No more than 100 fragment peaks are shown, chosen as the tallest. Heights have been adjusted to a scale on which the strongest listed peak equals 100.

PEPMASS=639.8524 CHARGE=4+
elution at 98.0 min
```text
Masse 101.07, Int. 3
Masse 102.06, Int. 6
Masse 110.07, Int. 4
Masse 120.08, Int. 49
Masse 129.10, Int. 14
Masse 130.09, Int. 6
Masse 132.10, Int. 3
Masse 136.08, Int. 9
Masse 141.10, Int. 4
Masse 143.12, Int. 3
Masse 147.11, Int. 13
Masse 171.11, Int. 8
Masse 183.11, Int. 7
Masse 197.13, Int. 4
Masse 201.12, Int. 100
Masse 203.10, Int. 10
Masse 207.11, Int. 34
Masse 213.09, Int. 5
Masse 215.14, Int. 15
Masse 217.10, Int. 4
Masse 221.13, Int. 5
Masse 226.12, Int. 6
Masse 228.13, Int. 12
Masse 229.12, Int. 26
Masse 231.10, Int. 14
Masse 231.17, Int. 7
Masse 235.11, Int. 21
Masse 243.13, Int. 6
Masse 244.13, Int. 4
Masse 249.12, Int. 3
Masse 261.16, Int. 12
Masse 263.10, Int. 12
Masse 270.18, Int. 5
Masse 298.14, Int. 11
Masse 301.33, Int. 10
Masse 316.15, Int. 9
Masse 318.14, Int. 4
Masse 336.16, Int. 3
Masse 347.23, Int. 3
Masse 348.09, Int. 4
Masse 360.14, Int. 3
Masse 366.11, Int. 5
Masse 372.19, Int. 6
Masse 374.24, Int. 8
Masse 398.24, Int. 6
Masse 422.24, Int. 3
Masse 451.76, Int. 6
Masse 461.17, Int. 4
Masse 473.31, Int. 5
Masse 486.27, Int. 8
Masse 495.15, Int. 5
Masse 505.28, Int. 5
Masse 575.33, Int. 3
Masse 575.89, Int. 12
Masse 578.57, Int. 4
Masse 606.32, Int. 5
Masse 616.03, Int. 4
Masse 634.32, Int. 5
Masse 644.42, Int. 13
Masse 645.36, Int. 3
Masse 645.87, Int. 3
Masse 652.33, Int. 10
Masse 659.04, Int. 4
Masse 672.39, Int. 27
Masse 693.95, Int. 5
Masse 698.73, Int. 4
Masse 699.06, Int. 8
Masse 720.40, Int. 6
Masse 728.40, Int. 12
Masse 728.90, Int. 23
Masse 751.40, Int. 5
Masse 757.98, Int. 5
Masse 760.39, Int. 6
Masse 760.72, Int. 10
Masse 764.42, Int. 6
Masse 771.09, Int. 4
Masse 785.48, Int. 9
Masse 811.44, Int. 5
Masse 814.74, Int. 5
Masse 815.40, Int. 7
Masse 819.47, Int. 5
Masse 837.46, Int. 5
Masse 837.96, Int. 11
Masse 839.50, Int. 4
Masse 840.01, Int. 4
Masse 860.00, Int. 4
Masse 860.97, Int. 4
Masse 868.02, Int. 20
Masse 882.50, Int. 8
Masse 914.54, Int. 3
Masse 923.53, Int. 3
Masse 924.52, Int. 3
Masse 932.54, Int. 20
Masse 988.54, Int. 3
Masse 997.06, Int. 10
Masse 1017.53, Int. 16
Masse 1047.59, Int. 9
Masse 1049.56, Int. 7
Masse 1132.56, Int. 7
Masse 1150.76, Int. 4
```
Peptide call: DLSFTEEGYQVHPRLVVIVLNK
ID confidence: 99%
Elemental formula: C117H186N30O34
Monoisotopic mass: 2555.3748 Da
Precursor error: +2.2 ppm
Intensity explained: 57%
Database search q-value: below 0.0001
Species: Mus musculus
Observed mass: 2555.380 Da
Order not fixed by the main ion series: D1-L2, G8-Y9, P13-I18
Annotation: y1 +K (147.11) | y2 +N (261.16) | y3 +L (374.24) | y4 +V (473.31) | y10 (1150.76) | y10^2 (575.89) | y11^2 +H (644.42) | y12^2 +V (693.95) | y13^2 +Q (757.98) | y15^2 +GY (868.02) | y16^2 +E (932.54) | y17^2 +E (997.06) | y18^2 +T (1047.59) | y18^3 (698.73) | b2 +DL (229.12) | b3 +S (316.15) | y1-18 (129.10) | y1-17 (130.09) | y2-17 (244.13) | y16-18^2 (923.53) | y17-17^2 (988.54) | b3-18 (298.14) | a2 (201.12) | int TE-28 (203.10) | int SF-28 (207.11) | int TE-18 (213.09) | int SF-18 (217.10) | int FT-28 (221.13) | int QV (228.13) | int TE (231.10) | int SF (235.11) | int FT (249.12) | int SFT-18 (318.14) | int SFT (336.16) | immonium Q (101.07) | immonium E (102.06) | immonium H (110.07) | immonium F (120.08) | immonium Y (136.08) | y18^3+i (699.06)
Likely interfering peptide: AVVQPPQVTEVL, 2+, precursor 640.37. Ions: y1 (132.10) | b2 (171.11) | y2 (231.17) | b3 (270.18) | b4 (398.24) | b7 (720.40) | b8 (819.47) | y8 (882.50) | b10 (1049.56)

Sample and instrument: This one is from Mus musculus. Sample conditions: strain: C57BL/10J; extract: SDS lysate, MED FASP LysC and trypsin digest. The proteins had been digested by trypsin. The fragmentation method was HCD, and the measurements were made on Q Exactive HF.